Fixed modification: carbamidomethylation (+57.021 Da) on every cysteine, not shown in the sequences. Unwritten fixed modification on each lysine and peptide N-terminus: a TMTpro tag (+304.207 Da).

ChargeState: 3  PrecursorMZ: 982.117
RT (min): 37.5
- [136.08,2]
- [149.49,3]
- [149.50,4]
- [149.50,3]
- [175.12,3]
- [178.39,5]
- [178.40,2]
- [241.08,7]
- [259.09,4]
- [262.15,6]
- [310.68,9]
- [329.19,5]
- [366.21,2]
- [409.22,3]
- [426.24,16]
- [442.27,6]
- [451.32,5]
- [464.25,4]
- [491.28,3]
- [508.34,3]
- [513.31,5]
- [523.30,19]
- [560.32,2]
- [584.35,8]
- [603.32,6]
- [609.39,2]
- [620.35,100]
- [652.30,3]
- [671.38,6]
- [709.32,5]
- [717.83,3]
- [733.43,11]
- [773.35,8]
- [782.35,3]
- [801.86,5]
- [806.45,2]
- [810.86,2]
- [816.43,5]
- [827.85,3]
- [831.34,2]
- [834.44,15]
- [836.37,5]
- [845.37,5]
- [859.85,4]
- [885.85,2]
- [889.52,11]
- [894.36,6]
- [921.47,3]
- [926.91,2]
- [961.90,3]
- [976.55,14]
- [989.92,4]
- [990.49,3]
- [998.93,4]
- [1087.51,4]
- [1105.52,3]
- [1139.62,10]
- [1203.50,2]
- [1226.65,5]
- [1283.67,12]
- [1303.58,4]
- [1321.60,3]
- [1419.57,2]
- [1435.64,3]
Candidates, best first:
1) HAASYSS(ph)DSENQGSYSGVIPPPPGR	0.90
2) HAASYS(ph)SDSENQGSYSGVIPPPPGR	0.05
The fragments leave the site open.
Mods: phosphorylation on S7
Chemical formula: C117[13C]7H188N33[15N]2O46P
Calculated monoisotopic mass: 2943.3361 Da
Backbone bonds with an ion: 19 of 24
From protein: RalBP1-associated Eps domain-containing protein 1 (REPS1, Q96D71)
Protein positions: 112-136
Taxon: Homo sapiens
Neutral mass: 2943.329 Da
Stretches of unproven order: S7-D8, S9-E10, N11-Q12, G17-V18, P23-G24
Annotation (best match):
136.08  immonium Y
175.12  y1
262.15  y5²⁺
310.68  y6²⁺
329.19  y3
409.22  y4-NH3
426.24  y4
442.27  b1
513.31  b2
523.30  y5
584.35  b3
603.32  y6-NH3
620.35  y6
671.38  b4
733.43  y7
782.35  b12-H3PO4²⁺
806.45  a5
810.86  b13-H3PO4²⁺
816.43  b5-H2O
831.34  b12²⁺
834.44  b5
859.85  b13²⁺
889.52  y9
894.36  b14-H2O²⁺
921.47  b6
976.55  y10
990.49  b7-H3PO4
1105.52  b8-H3PO4
1139.62  y11
1203.50  b8
1226.65  y12
1283.67  y13
1321.60  b10-H3PO4
1419.57  b10
1435.64  b11-H3PO4

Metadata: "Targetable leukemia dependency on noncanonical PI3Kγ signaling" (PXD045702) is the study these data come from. The sample analysed here came from Homo sapiens. Proteolysis was carried out with trypsin. Which instrument and fragmentation? Orbitrap Fusion Lumos and HCD.